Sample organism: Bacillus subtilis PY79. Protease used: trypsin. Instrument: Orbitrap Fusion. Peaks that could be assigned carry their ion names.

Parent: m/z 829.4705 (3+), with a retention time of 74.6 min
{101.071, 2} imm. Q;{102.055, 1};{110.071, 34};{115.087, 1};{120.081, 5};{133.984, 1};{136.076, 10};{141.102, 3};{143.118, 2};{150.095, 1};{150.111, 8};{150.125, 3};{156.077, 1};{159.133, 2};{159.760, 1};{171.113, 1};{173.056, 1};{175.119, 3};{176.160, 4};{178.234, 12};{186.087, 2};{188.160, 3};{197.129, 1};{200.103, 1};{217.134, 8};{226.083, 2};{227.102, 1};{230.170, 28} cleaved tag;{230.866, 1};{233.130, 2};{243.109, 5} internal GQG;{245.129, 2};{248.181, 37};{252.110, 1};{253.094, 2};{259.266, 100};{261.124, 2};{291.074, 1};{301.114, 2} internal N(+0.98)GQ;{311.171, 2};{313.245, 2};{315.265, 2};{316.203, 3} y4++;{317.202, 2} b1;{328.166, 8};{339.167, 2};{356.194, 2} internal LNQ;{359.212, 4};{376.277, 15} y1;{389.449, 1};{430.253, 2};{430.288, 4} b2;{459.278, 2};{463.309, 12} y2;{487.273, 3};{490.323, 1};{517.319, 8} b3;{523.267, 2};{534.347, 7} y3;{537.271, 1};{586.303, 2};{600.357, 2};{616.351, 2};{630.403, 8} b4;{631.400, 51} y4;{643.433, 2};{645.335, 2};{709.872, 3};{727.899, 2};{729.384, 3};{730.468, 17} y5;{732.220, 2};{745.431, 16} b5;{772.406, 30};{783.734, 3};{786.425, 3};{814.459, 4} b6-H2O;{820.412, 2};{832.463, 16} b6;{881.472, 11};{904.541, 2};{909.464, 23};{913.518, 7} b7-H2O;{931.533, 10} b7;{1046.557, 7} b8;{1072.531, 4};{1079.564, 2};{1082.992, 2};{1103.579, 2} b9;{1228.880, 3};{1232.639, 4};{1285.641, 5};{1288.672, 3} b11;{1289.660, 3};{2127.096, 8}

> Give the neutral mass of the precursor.
Taking the proton mass 1.00728 off the m/z and then multiplying by 3 gives 2485.390 Da.

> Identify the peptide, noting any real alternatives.
(+229.16)-SLSIN(+0.98)SVN(+0.98)GQGLNQIVPASK(+229.16) (0.99)